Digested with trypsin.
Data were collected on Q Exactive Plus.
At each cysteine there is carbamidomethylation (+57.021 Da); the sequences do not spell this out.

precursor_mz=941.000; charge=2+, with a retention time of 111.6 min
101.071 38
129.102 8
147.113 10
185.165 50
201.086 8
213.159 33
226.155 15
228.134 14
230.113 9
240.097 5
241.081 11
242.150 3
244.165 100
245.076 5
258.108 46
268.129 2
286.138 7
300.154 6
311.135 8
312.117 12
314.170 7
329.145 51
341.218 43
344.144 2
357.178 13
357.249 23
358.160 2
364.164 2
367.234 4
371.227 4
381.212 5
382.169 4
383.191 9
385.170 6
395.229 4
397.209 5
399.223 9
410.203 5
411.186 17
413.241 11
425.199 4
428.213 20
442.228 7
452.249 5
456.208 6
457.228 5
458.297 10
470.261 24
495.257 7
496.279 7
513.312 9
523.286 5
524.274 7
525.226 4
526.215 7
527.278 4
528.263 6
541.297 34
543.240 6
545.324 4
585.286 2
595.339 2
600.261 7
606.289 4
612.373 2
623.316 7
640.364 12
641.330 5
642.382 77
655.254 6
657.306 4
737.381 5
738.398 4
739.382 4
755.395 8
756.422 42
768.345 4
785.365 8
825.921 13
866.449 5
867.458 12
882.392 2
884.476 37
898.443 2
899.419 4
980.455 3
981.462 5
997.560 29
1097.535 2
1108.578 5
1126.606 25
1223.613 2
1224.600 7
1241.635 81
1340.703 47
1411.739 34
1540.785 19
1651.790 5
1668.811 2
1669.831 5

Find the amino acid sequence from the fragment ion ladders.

The 2+ precursor at m/z 941.000 corresponds to a neutral mass of 1879.985 Da.

y series (read from the C-terminus; start 19.018, water plus a proton):
y1 147.113: +128.095 = K
y2 244.165: +97.052 = P
y3 357.249: +113.084 = L/I
y4 458.297: +101.048 = T
y5 545.324: +87.027 = S
y6 642.382: +97.058 = P
y7 756.422: +114.040 = N
y8 884.476: +128.054 = Q
y9 997.560: +113.084 = L/I
y10 1126.606: +129.046 = E
y11 1241.635: +115.029 = D
y12 1340.703: +99.068 = V
y13 1411.739: +71.036 = A
y14 1540.785: +129.046 = E
Last y -> MH+ (whole peptide): 340.21 = an open gap

The b series goes from the N-terminus, and its starting value is a proton (1.007):
b2 213.159: +212.152 = maybe L/I + V; order not shown
b3 341.218: +128.059 = Q
b4 470.261: +129.043 = E
b5 541.297: +71.036 = A
b6 640.364: +99.067 = V
b7 755.395: +115.031 = D

The steps fix [212.152]QEAVDELQNPSTLPK, where a mass stands for residues that they leave open. Mass does not tell L from I, so L stands for either.

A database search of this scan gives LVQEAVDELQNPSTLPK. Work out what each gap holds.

Gap 212.152 -> LV (212.152)
The peptide's calculated mass is 1879.989 Da.

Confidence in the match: secure
Peak assignments:
* 147.11 = y1
* 244.17 = y2
* 357.25 = y3
* 458.30 = y4
* 545.32 = y5
* 642.38 = y6
* 756.42 = y7
* 884.48 = y8
* 997.56 = y9
* 1126.61 = y10
* 1241.64 = y11
* 1340.70 = y12
* 1411.74 = y13
* 1540.79 = y14
* 213.16 = b2
* 341.22 = b3
* 470.26 = b4
* 541.30 = b5
* 640.36 = b6
* 755.40 = b7
* 129.10 = y1-H2O
* 226.16 = y2-H2O
* 867.46 = y8-NH3
* 1223.61 = y11-H2O
* 1224.60 = y11-NH3
* 825.92 = y15-H2O++
* 452.25 = b4-H2O
* 523.29 = b5-H2O
* 524.27 = b5-NH3
* 737.38 = b7-H2O
* 185.17 = a2
* 612.37 = a6
* 201.09 = int EA
* 228.13 = int VQ
* 230.11 = int QE-CO
* 240.10 = int QE-H2O
* 242.15 = int LQ
* 245.08 = int DE
* 258.11 = int QE
* 286.14 = int AVD
* 300.15 = int EAV
* 311.14 = int QEA-H2O
* 329.15 = int QEA
* 344.14 = int VDE
* 357.18 = int VQE
* 358.16 = int DEL
* 399.22 = int PSTL
* 428.21 = int VQEA
* 457.23 = int VDEL
* 496.28 = int PSTLP
* 101.07 = Q immonium